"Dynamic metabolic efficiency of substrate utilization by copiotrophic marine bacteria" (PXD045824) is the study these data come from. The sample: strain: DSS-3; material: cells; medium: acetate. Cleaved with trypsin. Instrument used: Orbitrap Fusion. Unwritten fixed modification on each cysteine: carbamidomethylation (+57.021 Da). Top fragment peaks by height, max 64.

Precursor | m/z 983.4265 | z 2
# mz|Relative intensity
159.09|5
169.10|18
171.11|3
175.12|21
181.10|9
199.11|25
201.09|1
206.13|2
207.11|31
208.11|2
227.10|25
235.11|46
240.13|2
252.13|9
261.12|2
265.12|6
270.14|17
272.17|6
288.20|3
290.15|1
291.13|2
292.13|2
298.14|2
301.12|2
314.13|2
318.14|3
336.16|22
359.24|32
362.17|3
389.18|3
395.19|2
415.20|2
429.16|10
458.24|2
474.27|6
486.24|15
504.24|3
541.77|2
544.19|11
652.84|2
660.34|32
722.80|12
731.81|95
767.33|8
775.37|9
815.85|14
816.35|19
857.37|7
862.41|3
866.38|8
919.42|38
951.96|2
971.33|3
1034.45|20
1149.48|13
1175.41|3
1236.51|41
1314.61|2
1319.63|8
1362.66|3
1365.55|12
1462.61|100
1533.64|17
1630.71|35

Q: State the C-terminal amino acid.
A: Arginine, symbol R.

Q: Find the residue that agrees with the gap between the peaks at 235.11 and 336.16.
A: The gap amounts to 101.05; the matching residue is threonine (T) at residue mass 101.05.

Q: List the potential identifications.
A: AYTPAPESDDGSDWDAIR, probability 0.99

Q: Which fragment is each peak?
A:
  159.09 imm(W)
  169.10 internal-PA
  171.11 internal-TP-CO
  175.12 y1
  181.10 internal-TP-H2O
  199.11 internal-TP
  207.11 a2
  208.11 a2 13C
  227.10 internal-PE
  235.11 b2
  252.13 internal-TPA-H2O
  265.12 internal-YT
  270.14 internal-TPA
  288.20 y2
  298.14 internal-APE
  314.13 internal-PES
  318.14 b3-H2O
  336.16 b3
  359.24 y3
  362.17 internal-YTP
  395.19 internal-PAPE
  415.20 b4-H2O
  429.16 internal-PESD
  474.27 y4
  486.24 b5-H2O
  504.24 b5
  544.19 internal-PESDD
  660.34 y5
  722.80 y13-H2O++
  731.81 y13++
  767.33 y14++
  775.37 y6
  815.85 y15++
  816.35 y15++ 13C
  857.37 y16-H2O++
  862.41 y7
  866.38 y16++
  919.42 y8
  1034.45 y9
  1149.48 y10
  1236.51 y11
  1365.55 y12
  1462.61 y13
  1533.64 y14
  1630.71 y15

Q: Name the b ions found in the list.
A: b2, b3 and b5.